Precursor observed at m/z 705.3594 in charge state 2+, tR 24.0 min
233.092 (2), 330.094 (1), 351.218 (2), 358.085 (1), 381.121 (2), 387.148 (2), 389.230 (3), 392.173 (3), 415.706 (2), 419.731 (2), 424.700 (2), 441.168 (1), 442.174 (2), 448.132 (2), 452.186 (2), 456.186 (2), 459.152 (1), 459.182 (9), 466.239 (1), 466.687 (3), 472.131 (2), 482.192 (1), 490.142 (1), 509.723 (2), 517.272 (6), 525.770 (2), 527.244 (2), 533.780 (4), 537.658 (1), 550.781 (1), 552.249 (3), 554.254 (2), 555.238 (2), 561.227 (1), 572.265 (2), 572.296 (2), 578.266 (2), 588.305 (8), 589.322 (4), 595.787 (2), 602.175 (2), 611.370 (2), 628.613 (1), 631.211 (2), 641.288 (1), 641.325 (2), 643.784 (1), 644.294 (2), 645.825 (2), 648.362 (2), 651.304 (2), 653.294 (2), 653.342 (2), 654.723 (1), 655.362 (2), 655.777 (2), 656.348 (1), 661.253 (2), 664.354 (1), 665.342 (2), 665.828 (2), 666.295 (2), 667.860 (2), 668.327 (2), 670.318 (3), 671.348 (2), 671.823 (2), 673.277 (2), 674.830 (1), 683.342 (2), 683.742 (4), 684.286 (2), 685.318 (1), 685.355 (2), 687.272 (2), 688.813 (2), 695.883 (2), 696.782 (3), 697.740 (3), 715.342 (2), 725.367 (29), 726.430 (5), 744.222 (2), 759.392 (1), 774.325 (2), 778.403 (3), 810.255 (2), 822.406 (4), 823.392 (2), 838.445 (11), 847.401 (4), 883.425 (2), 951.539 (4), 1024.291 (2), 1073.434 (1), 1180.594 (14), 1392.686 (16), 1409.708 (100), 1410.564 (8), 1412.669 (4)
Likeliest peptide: TQNDLIHAENVR
Confidence in the match: 50%
Could also be: TQNDIIHAENVR [50%]
Precursor neutral mass: 1408.704 Da
Matched peaks, assuming the first: 1409.708 -> parent, 725.367 -> y6, 1180.594 -> y10, 838.445 -> y7, 459.182 -> b4, 588.305 -> y5, 517.272 -> y4, 822.406 -> b7, 951.539 -> y8, 533.780 -> y9(2+), 668.327 -> b6-NH3, 555.238 -> b5-NH3, 685.355 -> b6, 419.731 -> y7(2+), 554.254 -> b5-H2O, 572.265 -> b5, 645.825 -> y11-H2O(2+), 452.186 -> internal-HAEN, 441.168 -> b4-H2O

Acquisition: The proteins had been digested by trypsin. MS used: timsTOF Pro.